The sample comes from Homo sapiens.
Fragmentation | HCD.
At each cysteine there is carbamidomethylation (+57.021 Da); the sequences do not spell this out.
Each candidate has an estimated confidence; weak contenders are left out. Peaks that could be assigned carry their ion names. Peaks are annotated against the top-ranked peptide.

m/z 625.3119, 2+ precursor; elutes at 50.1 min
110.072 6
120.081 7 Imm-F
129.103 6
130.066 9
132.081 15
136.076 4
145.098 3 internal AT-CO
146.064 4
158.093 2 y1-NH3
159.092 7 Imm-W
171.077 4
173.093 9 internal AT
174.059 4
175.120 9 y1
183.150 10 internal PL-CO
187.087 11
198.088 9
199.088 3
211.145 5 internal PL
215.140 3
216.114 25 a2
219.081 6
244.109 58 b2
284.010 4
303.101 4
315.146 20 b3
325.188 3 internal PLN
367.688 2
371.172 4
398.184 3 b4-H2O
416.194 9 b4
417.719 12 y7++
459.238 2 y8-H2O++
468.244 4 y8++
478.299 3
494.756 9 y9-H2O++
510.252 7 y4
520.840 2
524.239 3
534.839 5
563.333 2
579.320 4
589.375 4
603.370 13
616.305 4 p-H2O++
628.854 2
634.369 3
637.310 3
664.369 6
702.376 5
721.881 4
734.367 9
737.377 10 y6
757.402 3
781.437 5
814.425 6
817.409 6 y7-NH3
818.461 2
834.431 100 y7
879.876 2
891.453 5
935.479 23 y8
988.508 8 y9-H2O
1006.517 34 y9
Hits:
#1 GWATPLNGFMR | firm
Monoisotopic mass: 1248.6074 Da
Error: +1.5 ppm
Matched intensity: 67%
Cleavages seen: 6 of 10
Species: Homo sapiens
Order taken from the database: G1-W2, L6-N7, G8-M10